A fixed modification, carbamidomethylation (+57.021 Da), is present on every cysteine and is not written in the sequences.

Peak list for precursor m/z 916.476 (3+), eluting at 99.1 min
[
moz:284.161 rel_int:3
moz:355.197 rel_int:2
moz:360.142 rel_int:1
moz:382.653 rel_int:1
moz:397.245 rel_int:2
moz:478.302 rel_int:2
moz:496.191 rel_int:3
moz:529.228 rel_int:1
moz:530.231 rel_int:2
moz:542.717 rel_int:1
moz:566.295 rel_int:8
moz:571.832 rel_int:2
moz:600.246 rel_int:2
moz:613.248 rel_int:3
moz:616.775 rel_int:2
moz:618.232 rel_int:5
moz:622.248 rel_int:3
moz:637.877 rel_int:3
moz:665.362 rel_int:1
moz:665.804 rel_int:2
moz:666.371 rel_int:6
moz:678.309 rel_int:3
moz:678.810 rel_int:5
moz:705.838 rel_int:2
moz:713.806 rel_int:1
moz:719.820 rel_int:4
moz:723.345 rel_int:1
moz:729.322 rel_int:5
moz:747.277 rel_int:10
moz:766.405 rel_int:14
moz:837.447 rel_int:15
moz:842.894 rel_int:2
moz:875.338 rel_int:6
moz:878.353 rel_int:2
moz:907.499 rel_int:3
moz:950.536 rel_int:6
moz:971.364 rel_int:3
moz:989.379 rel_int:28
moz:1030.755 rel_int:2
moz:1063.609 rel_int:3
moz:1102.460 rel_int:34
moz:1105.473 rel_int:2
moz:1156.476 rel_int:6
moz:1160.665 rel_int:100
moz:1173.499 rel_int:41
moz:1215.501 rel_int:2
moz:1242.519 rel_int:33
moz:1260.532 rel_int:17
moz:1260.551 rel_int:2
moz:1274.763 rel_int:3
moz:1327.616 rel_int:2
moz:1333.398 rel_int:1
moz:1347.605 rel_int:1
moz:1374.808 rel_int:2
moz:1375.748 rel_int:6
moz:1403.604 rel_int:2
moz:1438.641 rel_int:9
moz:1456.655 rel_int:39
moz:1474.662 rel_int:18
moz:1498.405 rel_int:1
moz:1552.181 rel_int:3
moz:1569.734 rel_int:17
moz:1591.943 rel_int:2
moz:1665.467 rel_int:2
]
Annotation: y4 = 566.295; y10-18^2 = 571.832; internal PGGCVE = 600.246; b6 = 618.232; y5 = 665.362; b7 = 747.277; y6 = 766.405; y7 = 837.447; b8 = 875.338; y8 = 950.536; b9-18 = 971.364; b9 = 989.379; y9 = 1063.609; b10 = 1102.460; b11-17 = 1156.476; y10 = 1160.665; b11 = 1173.499; b12-18 = 1242.519; b12 = 1260.532; y12 = 1374.808; b14-18 = 1456.655; b14 = 1474.662; b15-18 = 1569.734
Peptide: M(+15.99)PGGCVEQNLASITLPLIATVYLDR
Assignment confidence: 0.98
Modified residues: oxidation on M1; Elemental formula: C120H199N31O38S2; Matched intensity: 80%; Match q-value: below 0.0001; From protein: Venom factor isoform X1 (LOC106592053, A0ABM3DZ83); Precursor neutral mass: 2746.406 Da; Order not fixed by the main ion series: M1-V6, Y22-R25

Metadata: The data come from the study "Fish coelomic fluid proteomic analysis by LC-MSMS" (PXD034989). Digestion of the proteins employed trypsin. Source instrument: timsTOF Pro.